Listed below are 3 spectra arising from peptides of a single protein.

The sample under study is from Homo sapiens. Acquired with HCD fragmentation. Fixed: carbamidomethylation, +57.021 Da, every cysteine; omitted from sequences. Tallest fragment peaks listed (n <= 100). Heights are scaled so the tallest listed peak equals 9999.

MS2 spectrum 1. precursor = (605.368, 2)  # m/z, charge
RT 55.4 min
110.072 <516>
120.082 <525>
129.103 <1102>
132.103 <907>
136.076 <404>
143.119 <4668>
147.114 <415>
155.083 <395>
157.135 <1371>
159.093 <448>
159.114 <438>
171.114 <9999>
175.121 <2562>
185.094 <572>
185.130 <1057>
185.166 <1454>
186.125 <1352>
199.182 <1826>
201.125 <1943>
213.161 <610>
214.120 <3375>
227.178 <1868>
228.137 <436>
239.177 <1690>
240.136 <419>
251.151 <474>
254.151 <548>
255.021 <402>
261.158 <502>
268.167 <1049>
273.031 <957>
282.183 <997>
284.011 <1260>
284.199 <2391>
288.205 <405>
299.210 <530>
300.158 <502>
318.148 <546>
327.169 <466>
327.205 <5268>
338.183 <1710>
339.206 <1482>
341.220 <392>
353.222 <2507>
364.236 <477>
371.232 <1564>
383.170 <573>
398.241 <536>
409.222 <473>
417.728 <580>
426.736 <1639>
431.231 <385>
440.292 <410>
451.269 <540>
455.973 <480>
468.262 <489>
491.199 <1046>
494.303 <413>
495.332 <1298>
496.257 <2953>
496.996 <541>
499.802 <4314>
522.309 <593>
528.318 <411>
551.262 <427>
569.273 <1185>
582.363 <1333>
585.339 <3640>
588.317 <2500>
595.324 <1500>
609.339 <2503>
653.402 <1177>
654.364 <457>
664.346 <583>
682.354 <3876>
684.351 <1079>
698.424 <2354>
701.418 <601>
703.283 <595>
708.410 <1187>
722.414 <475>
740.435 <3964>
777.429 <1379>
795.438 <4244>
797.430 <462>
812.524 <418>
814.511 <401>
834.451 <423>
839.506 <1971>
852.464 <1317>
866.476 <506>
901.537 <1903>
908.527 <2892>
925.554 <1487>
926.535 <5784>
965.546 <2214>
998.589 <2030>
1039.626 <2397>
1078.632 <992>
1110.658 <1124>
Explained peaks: y1 +L (132.103), y4 +HLL (495.332), y5 +S (582.363), y6 +A (653.402), y6^2 (327.205), y7 +S (740.435), y8 +V (839.506), y9 +S (926.535), y10 +L (1039.626), y11 +A (1110.658), b2 +VA (171.114), b3 +L (284.199), b4 +S (371.232), b9 (852.464), b9^2 (426.736), b10 +L (965.546), b11 +L (1078.632), y2-H2O (227.178), y9-H2O (908.527), b4-H2O (353.222), b9-H2O (834.451), b9-H2O^2 (417.728), a2 (143.119), int SHL (338.183), int HLL (364.236), int SASH (383.170), int ASHL (409.222), int SHLL (451.269), Imm-H (110.072)
Candidates:
- VALSVSASHLLL [99%]

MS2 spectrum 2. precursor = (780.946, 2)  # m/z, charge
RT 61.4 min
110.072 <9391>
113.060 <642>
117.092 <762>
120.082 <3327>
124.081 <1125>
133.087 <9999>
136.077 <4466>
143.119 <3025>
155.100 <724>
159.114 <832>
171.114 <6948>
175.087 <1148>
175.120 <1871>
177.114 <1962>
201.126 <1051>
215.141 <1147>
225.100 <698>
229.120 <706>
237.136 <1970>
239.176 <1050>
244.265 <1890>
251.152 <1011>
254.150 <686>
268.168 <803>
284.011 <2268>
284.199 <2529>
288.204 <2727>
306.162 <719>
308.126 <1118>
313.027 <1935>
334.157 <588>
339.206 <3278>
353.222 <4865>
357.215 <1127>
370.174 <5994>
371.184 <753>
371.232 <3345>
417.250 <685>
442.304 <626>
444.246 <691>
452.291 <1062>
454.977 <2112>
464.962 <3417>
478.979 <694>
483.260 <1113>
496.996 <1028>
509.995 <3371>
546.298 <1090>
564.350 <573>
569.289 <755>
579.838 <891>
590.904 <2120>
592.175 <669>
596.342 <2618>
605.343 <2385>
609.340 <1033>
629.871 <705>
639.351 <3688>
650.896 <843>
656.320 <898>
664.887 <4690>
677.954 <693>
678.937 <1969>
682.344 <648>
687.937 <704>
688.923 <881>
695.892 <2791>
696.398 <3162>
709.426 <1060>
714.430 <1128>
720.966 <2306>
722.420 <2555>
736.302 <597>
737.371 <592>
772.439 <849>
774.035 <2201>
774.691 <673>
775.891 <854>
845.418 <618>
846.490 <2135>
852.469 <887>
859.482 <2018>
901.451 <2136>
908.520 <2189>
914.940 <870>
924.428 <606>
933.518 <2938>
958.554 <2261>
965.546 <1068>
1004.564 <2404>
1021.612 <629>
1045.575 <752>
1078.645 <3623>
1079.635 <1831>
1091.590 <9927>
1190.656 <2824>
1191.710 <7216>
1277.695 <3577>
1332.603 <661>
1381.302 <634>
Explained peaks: y3 +HVD (370.174), y4 +L (483.260), y5 +L (596.342), y6 +L (709.426), y7 +H (846.490), y8 +S (933.518), y9 +A (1004.564), y10 +S (1091.590), y10^2 (546.298), y11 +V (1190.656), y12 +S (1277.695), y12^2 (639.351), y13^2 +L (695.892), b2 +VA (171.114), b3 +L (284.199), b4 +S (371.232), b9 (852.469), b10 +L (965.546), b11 +L (1078.645), b12 +L (1191.710), b13^2 +H (664.887), b14^2 +V (714.430), b4-H2O (353.222), b5-H2O (452.291), a2 (143.119), p-NH3^2 (772.439), int LS (201.126), int SH (225.100), int HV (237.136), int HL (251.152), Imm-H (110.072), y13^2 M+1 (696.398)
Candidates:
- VALSVSASHLLLHVD [99%]

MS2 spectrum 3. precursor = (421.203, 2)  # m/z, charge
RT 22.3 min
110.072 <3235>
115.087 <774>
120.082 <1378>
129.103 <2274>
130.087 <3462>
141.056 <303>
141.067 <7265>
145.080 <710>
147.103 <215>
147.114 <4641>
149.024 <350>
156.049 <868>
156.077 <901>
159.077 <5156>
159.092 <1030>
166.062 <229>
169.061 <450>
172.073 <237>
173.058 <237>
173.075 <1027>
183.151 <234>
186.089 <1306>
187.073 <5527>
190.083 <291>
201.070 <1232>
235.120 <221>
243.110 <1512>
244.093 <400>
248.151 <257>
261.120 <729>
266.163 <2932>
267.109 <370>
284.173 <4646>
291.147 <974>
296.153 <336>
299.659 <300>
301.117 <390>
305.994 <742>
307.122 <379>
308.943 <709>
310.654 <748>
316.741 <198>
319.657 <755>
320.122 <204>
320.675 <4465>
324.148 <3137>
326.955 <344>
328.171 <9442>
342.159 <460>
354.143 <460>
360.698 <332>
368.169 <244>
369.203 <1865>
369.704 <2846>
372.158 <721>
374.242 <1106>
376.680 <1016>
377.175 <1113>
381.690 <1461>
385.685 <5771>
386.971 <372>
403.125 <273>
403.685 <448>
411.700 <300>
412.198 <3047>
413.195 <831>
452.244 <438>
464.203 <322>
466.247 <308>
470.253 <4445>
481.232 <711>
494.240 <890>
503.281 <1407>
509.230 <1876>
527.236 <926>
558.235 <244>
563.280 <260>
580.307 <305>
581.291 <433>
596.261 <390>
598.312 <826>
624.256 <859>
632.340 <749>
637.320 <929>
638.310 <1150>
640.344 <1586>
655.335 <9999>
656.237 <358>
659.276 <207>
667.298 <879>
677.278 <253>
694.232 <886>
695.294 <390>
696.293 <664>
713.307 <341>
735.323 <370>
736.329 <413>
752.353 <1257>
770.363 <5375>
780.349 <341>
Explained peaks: y1 +K (147.114), y2 +H (284.173), y3 +W (470.253), y4 +Q (598.312), y4^2 (299.659), y5 +G (655.335), y5^2 (328.171), y6 +D (770.363), y6^2 (385.685), b2 +AD (187.073), b3 +G (244.093), b4 +Q (372.158), b5 +W (558.235), b6 +H (695.294), y1-H2O (129.103), y1-NH3 (130.087), y2-H2O (266.163), y3-H2O (452.244), y4-NH3 (581.291), y4-NH3^2 (291.147), y5-NH3 (638.310), y5-NH3^2 (319.657), y6-H2O (752.353), y6-H2O^2 (376.680), y6-NH3^2 (377.175), b2-H2O (169.061), b4-H2O (354.143), b6-H2O (677.278), a2 (159.077), a6 (667.298), p-H2O^2 (412.198), int DG (173.058), int GQ (186.089), int WH-CO (296.153), int DGQ (301.117), int WH (324.148), int GQWH (509.230), Imm-H (110.072), Imm-W (159.092)
Candidates:
- ADGQWHK [99%]

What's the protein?
Protein kinase C-binding protein NELL1 (NELL1, Q92832).

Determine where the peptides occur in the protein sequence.
ADGQWHK (145-151), VALSVSASHLLL (152-163), VALSVSASHLLLHVD (152-166).

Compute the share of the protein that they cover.
Of the 810 residues in the protein, the peptides cover 22, or 3%.